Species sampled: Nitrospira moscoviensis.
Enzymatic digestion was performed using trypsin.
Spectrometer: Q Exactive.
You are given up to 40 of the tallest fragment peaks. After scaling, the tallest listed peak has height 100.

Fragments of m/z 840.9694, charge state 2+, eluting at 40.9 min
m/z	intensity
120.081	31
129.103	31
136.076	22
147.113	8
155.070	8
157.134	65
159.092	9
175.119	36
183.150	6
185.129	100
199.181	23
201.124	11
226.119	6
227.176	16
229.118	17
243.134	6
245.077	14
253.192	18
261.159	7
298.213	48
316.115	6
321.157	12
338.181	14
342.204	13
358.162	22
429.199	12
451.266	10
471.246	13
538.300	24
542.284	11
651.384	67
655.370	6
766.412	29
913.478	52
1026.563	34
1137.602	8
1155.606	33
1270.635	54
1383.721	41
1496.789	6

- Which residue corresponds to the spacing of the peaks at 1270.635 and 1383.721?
  The difference is 113.086, which corresponds to leucine or isoleucine (L/I), residue mass 113.084.

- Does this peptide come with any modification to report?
  No, none.

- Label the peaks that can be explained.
  175.119 -> y1 +R; 338.181 -> y2 +Y; 451.266 -> y3 +L; 538.300 -> y4 +S; 651.384 -> y5 +L; 766.412 -> y6 +D; 913.478 -> y7 +F; 1026.563 -> y8 +L; 1155.606 -> y9 +E; 1270.635 -> y10 +D; 1383.721 -> y11 +L; 185.129 -> b2 +AL; 298.213 -> b3 +I; 655.370 -> b6 +LDE; 321.157 -> y2-NH3; 1137.602 -> y9-H2O; 157.134 -> a2; 199.181 -> int. LI-CO; 201.124 -> int. LS; 227.176 -> int. LI; 229.118 -> int. LD; 243.134 -> int. EL; 245.077 -> int. DE; 261.159 -> int. LF; 342.204 -> int. ILD; 358.162 -> int. LDE; 471.246 -> int. ILDE; 120.081 -> F immonium; 136.076 -> Y immonium

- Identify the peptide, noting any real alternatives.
  * ALILDELFDLSLYR | almost certain

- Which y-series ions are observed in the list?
  y1, y2, y3, y4, y5, y6, y7, y8, y9, y10 and y11.